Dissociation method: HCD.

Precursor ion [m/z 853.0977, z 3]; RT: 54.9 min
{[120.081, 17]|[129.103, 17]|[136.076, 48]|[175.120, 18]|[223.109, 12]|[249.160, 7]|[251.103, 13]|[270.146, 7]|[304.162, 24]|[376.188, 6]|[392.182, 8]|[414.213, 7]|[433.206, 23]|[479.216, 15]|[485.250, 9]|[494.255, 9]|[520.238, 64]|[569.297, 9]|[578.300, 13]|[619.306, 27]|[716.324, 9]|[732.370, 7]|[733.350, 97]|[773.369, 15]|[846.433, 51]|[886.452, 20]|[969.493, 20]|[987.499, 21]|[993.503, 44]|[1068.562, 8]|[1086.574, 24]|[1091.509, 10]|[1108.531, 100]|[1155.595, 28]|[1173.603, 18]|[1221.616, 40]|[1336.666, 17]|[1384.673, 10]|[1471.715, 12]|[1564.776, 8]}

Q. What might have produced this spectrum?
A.
1) KISEGEELTVSYIDFLNVSEER (prob. 99%)

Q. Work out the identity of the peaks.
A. imm. F (120.081), imm. Y (136.076), y1+ (175.120), internal SY-CO (223.109), internal SY (251.103), y2+ (304.162), internal IDF (376.188), internal YID (392.182), y3+ (433.206), internal SYID (479.216), b9-H2O++ (485.250), b9++ (494.255), y4+ (520.238), b11-H2O++ (578.300), y5+ (619.306), y6-NH3+ (716.324), y6+ (733.350), b7+ (773.369), y7+ (846.433), b8+ (886.452), b9-H2O+ (969.493), b9+ (987.499), y8+ (993.503), b10-H2O+ (1068.562), b10+ (1086.574), y9-NH3+ (1091.509), y9+ (1108.531), b11-H2O+ (1155.595), b11+ (1173.603), y10+ (1221.616), b12+ (1336.666), y11+ (1384.673), y12+ (1471.715), b14+ (1564.776)